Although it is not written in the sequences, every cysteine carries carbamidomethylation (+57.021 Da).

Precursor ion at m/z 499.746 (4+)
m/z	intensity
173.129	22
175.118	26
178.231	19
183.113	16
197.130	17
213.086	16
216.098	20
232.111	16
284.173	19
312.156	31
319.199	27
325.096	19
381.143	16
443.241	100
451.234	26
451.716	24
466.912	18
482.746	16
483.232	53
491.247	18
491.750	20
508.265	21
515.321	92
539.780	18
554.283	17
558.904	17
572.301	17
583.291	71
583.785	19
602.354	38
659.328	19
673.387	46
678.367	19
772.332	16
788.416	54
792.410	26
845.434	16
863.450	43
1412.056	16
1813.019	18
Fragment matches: 284.173 y2 +HK | 508.265 y4 +HS | 678.367 y6 +AV | 792.410 y7 +N | 863.450 y8 +A | 539.780 y10^2+ +SQ | 583.291 y11^2+ +S | 572.301 b5 | 845.434 y8-18 | 183.113 b2-18 | 312.156 b3-18 | 554.283 b5-18 | 173.129 a2
Call: VTELECVSSQANAVHSHK
Probability: 0.90
Modifications: only the fixed ones
Bond coverage: 8 of 17
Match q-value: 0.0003
From protein: Homer protein homolog 1 (Homer1, Q9Z2Y3)
Position in protein: 241-258
Species: Mus musculus
Neutral mass: 1994.955 Da

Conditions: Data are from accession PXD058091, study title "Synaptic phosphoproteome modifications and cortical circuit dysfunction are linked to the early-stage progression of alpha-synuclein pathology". The origin of the sample is Mus musculus. The sample: strain: C57; material: sensorimotor cortex homogenate; treatment: monomeric alpha-synuclein (control); time: 3 months post-injection; extract: phosphopeptide enrichment (PolyMAC). Proteins were proteolysed with trypsin. Fragmentation: HCD; instrument: Orbitrap Fusion Lumos.